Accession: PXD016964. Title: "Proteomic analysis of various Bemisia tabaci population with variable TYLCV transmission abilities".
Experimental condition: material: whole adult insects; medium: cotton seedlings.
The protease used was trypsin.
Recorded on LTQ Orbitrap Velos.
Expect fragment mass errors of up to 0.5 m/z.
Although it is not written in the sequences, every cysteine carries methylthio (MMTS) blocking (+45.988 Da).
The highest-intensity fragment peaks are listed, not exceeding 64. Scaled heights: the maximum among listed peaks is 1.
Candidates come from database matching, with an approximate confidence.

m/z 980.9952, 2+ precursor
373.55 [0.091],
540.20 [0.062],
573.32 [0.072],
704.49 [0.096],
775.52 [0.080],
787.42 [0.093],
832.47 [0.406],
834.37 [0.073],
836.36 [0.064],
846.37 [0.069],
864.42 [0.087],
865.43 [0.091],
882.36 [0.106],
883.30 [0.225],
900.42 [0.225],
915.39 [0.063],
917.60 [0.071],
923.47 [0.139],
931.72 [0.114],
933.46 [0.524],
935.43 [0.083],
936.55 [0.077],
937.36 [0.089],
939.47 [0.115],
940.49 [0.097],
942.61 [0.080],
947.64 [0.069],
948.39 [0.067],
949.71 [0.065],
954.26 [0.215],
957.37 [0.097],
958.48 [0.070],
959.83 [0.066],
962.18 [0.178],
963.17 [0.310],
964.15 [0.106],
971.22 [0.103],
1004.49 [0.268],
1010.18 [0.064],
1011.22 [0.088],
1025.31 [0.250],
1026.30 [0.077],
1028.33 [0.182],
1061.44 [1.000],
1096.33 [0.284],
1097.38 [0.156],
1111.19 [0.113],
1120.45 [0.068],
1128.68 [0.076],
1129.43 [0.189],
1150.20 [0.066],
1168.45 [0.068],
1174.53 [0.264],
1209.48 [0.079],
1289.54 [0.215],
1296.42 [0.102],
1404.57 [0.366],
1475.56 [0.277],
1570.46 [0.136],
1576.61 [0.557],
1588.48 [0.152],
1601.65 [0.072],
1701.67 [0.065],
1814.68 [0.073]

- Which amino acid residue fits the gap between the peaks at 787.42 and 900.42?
  The match is leucine or isoleucine (L/I): gap 113.00, residue mass 113.08.

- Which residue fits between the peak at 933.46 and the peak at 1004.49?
  Subtraction gives 71.03, which matches the residue mass of alanine (A) (71.04).

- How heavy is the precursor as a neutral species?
  1959.976 Da; that is (m/z − 1.00728) times 2.

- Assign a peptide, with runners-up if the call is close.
  GNNVTADDLGATGAMTVLLK
Probability: 0.90
Not ruled out: none in contention

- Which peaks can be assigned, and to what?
  y5 = 573.32 | y6 = 704.49 | y7 = 775.52 | y8 = 832.47 | y9 = 933.46 | y10 = 1004.49 | y11 = 1061.44 | y12 = 1174.53 | y13 = 1289.54 | y14 = 1404.57 | y15 = 1475.56 | y16 = 1576.61 | b8 = 787.42 | b9 = 900.42 | b10 = 957.37 | b11 = 1028.33 | b12 = 1129.43 | b17 = 1588.48 | b18 = 1701.67 | b19 = 1814.68 | y9-H2O = 915.39 | b6-NH3 = 540.20 | b9-H2O = 882.36 | b9-NH3 = 883.30 | b10-H2O = 939.47 | b11-H2O = 1010.18 | b11-NH3 = 1011.22 | b12-H2O = 1111.19 | b13-H2O = 1168.45 | b17-H2O = 1570.46 | b10 M+1 = 958.48

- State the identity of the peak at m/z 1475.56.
  The ion at m/z 1475.56 is y15, corresponding to the last 15 residues (ADDLGATGAMTVLLK), charge 1+.

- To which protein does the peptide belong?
  C-1-tetrahydrofolate synthase, cytoplasmic (A0A7S5LIY0), residues 632 to 651 (shared; other genes: 1).

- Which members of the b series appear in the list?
  b8, b9, b10, b11, b12, b17, b18 and b19.